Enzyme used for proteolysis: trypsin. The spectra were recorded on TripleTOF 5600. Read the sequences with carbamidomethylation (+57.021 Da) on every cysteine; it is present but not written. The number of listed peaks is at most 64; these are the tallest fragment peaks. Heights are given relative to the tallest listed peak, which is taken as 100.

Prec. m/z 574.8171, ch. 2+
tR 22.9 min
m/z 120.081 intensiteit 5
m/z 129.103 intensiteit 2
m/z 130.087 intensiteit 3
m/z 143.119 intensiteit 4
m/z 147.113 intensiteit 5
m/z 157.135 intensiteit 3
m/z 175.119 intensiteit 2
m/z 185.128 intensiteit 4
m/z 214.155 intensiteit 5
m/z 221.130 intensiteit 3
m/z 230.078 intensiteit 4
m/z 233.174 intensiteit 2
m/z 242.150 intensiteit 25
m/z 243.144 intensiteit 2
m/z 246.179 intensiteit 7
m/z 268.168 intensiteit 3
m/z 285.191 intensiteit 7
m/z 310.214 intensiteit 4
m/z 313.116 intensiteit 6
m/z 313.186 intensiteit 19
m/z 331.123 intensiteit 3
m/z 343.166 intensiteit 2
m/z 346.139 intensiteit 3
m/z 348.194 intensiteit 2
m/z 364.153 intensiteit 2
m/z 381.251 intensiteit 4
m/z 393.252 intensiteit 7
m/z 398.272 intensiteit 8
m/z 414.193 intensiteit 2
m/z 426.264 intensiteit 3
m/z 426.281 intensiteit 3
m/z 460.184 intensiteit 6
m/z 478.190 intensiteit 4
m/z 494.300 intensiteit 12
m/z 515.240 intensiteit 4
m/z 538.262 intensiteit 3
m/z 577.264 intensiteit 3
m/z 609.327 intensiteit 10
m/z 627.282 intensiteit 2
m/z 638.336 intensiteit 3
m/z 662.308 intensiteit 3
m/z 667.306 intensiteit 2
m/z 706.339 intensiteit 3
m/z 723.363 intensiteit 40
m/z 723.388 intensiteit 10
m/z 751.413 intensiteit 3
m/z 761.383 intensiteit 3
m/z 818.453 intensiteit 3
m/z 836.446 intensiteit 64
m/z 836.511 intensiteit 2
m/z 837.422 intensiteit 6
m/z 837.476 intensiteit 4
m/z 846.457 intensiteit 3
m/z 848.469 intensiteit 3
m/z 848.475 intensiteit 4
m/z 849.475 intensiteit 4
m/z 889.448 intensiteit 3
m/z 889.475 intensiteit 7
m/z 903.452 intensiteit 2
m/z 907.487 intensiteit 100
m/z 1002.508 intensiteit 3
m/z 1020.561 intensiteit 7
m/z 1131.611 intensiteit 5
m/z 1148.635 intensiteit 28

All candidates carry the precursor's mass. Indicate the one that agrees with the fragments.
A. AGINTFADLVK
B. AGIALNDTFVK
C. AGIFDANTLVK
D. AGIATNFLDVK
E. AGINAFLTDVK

The answer is B. Matched b and y ion counts: 7 for A, 14 for B, 7 for C, 9 for D and 7 for E.

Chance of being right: 0.99
Annotated peaks: y1 +K 147.113; y2 +V 246.179; y3 +F 393.252; y4 +T 494.300; y5 +D 609.327; y6 +N 723.363; y7 +L 836.446; y8 +A 907.487; y9 +I 1020.561; b3 +AGI 242.150; b4 +A 313.186; b5 +L 426.264; b9 903.452; b10 +V 1002.508; y1-H2O 129.103; y1-NH3 130.087; y6-NH3 706.339; y7-H2O 818.453; y8-H2O 889.475; a3 214.155; a4 285.191; a5 398.272; internal IA-CO 157.135; internal IA 185.128; internal ND 230.078; internal NDT 331.123; internal ALND 414.193; internal NDTF 478.190; immonium F 120.081